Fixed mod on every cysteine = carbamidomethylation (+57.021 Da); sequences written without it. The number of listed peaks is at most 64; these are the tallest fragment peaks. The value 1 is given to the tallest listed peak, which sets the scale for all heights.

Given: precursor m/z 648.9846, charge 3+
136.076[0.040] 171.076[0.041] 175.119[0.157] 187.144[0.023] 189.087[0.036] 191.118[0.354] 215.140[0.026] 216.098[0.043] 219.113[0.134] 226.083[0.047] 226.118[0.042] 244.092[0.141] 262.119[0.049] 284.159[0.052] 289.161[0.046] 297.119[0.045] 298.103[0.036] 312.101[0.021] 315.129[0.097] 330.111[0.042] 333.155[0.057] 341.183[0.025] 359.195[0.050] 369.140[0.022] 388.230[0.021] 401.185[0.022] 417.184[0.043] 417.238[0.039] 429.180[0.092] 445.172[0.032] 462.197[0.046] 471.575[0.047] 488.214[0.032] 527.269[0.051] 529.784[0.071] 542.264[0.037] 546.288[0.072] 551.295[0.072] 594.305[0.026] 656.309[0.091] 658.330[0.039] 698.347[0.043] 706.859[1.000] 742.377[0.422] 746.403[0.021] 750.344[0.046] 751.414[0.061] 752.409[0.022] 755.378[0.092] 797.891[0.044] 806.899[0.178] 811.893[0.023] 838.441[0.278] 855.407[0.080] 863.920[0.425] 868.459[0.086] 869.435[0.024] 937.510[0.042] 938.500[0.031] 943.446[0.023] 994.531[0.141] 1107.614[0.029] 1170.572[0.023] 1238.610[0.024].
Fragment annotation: 175.119: y1 | 191.118: a2 | 216.098: internal-NE-CO | 219.113: b2 | 226.083: internal-NE-H2O | 226.118: internal-PQ | 244.092: internal-NE | 262.119: internal-FN | 297.119: internal-NEA-H2O | 315.129: internal-NEA | 333.155: b3 | 445.172: b4-NH3 | 462.197: b4 | 529.784: y9++ | 546.288: y4 | 594.305: y10++ | 658.330: y11++ | 698.347: y12-NH3++ | 706.859: y12++ | 742.377: y13++ | 797.891: y14-H2O++ | 806.899: y14++ | 855.407: y15-NH3++ | 863.920: y15++ | 1170.572: y10-NH3
Interpretation: AFNEAPQEAAVRDELER (confidence 99%)
Chemical formula: C82H129N25O30 | Precursor mass error: -0.9 ppm | Matched intensity: 65% | Bonds covered: 9 of 16 | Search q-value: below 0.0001 | From protein: Adventurous gliding motility protein AgmK (agmK, Q1D2V1) | Organism: Myxococcus xanthus | Precursor neutral mass: 1943.932 Da

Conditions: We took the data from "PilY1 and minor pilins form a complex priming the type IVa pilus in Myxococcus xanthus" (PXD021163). Species sampled: Myxococcus xanthus DK 1622. Recorded for this sample: strain: DK1622 derivative. Proteins were digested with trypsin. Recorded on Q Exactive.